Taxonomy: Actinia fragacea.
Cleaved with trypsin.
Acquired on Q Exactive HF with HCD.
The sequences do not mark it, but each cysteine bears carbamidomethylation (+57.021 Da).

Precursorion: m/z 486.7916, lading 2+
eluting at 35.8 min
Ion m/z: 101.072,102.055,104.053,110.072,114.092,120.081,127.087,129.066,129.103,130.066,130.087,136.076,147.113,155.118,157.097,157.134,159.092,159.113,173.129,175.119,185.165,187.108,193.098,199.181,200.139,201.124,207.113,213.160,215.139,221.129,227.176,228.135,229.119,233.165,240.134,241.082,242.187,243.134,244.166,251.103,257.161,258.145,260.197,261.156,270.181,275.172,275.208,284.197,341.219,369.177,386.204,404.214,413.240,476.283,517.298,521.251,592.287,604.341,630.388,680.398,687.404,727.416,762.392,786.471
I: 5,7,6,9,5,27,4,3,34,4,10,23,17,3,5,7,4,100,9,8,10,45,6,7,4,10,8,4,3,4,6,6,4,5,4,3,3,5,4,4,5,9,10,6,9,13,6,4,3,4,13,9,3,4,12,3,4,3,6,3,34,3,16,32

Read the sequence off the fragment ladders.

Neutral precursor mass: 971.569 Da, from m/z 486.7916 at charge 2+.

Starting from water plus a proton (19.018), the y series reads from the C-terminus:
y1 147.113: +128.095 = K
y2 275.172: +128.059 = Q
y3 404.214: +129.042 = E
y4 517.298: +113.084 = L/I
y5 630.388: +113.090 = L/I
y6 687.404: +57.016 = G
y7 786.471: +99.067 = V
The whole peptide (MH+) lies 186.10 above the last y ion, matching a gap (could be S + V, in either order)

Sequence with mass gaps: [186.10]VGLLEQK. I and L are not distinguished.

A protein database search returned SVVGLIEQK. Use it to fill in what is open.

Gap 186.10 -> SV (186.100)
Whole peptide: calculated 971.565 Da, measured 971.569.

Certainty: 99%
Interpreted peaks: 147.11 (y1+ +K), 275.17 (y2+ +Q), 404.21 (y3+ +E), 517.30 (y4+ +I), 630.39 (y5+ +L), 687.40 (y6+ +G), 786.47 (y7+ +V), 187.11 (b2+ +SV), 129.10 (y1-H2O+), 130.09 (y1-NH3+), 257.16 (y2-H2O+), 258.15 (y2-NH3+), 386.20 (y3-H2O+), 680.40 (b7-H2O+), 159.11 (a2+), 157.10 (internal-VG), 199.18 (internal-LI-CO), 215.14 (internal-IE-CO), 227.18 (internal-LI), 243.13 (internal-IE), 270.18 (internal-VGL), 284.20 (internal-GLI), 413.24 (internal-GLIE), 101.07 (imm Q), 102.06 (imm E)